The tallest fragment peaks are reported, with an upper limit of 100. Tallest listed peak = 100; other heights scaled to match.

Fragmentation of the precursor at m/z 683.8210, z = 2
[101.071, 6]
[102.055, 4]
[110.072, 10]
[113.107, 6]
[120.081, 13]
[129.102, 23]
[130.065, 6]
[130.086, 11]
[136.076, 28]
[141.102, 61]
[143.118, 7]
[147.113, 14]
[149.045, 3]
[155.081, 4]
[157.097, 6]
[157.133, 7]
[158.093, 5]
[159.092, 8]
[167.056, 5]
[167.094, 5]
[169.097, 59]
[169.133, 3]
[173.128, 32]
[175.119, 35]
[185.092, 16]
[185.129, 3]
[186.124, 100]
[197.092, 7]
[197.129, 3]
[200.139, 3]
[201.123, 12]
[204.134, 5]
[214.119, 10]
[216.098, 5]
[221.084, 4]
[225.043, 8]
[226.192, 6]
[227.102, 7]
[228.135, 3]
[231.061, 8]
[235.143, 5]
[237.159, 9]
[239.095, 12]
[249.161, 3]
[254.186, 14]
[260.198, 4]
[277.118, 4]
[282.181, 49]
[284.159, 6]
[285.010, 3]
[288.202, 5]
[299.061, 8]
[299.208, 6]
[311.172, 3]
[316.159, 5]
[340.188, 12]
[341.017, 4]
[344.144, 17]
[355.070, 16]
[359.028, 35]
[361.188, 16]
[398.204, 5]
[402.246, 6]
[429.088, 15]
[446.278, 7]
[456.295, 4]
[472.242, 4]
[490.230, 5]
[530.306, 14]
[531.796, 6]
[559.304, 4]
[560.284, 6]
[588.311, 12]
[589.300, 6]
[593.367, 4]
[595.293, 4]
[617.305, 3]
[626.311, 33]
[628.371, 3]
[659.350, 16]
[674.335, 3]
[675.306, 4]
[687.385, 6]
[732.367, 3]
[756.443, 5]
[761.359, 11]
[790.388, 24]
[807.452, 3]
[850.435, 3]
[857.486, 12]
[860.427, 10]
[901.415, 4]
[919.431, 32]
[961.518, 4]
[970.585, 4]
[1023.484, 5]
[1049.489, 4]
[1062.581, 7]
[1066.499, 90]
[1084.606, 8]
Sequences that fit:
1. DDLYVSDAFH[Carbamidomethyl]K (0.70)
Neutral mass: 1365.627 Da
Peaks accounted for: 626.311 y10^2+, 136.076 imm Y, 129.102 y1-H2O, 344.144 b3, 147.113 y1, 120.081 imm F, 761.359 y6, 130.086 y1-NH3, 860.427 y7, 110.072 imm H, 231.061 b2, 560.284 y9-NH3^2+, 1023.484 y8, 675.306 p-NH3^2+, 559.304 y4, 674.335 y5, 617.305 y10-H2O^2+

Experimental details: The protease here was trypsin. Instrument | Q Exactive HF-X.